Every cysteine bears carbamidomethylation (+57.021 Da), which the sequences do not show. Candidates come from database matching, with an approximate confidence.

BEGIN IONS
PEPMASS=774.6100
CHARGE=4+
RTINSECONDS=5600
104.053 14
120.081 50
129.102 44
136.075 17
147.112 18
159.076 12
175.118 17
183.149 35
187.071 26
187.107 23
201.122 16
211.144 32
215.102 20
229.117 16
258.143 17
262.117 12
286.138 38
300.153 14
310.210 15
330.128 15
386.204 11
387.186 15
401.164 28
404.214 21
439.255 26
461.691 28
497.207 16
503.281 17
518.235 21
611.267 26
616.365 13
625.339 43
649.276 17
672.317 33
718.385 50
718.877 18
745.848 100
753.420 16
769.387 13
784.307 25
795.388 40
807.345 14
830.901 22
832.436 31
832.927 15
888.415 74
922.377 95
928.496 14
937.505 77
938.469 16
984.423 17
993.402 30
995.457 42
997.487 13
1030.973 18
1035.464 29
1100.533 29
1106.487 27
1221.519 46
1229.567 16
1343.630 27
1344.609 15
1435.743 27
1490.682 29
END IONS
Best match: FKEEDSADLADVDAVFNESMEHLVQEK, probability 99%
Molecular formula: C133H203N33O50S
Bonds covered: 18 of 26
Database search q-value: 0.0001
Protein match: non-specific serine/threonine protein kinase (AXG93_620s1200, A0A176VS54)
Location: 277-303
Protein's organism: Marchantia polymorpha
Residues whose order the peaks leave open: F1-D5, S6-A7, S19-E21, Q25-E26
Labelled peaks: 745.848 y12++; 922.377 b8+; 888.415 y15++; 120.081 immonium F; 1221.519 b11+; 129.102 y1-H2O+; 995.457 y17++; 795.388 y13++; 286.138 int. ADV; 672.317 y11++; 1035.464 b9+; 1100.533 y9+; 1490.682 y12+; 401.164 int. ADVD; 461.691 b8++; 1343.630 y11+; 1106.487 b10+; 187.071 int. AD; 611.267 b11++; 187.107 int. DV-CO; 830.901 y14++; 404.214 y3+; 518.235 b9++; 215.102 int. DV; 147.112 y1+; 1030.973 y18++; 258.143 y2-H2O+; 503.281 y4+; 649.276 b5+; 753.420 y6+; 201.122 int. DL-CO; 229.117 int. DL; 1229.567 y10+; 387.186 y3-NH3+; 330.128 int. DVD; 807.345 b7+; 300.153 int. ADL; 104.053 immonium M; 616.365 y5+; 262.117 int. FN; 159.076 int. SA; 386.204 y3-H2O+

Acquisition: Taxon: Marchantia polymorpha. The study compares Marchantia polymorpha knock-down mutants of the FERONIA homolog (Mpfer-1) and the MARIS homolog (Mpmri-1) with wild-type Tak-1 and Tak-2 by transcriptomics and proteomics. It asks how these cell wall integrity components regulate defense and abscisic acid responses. The sample: run type: fraction series; material: thallus with rhizoids; pooled conditions: Tak-1, Tak-2, Mpfer-1, Mpmri-1; extract: strong cation exchange fractionation; fraction: SCX fraction 7. Digest: trypsin. The measurements used Q Exactive Plus as the mass spectrometer and HCD for fragmentation.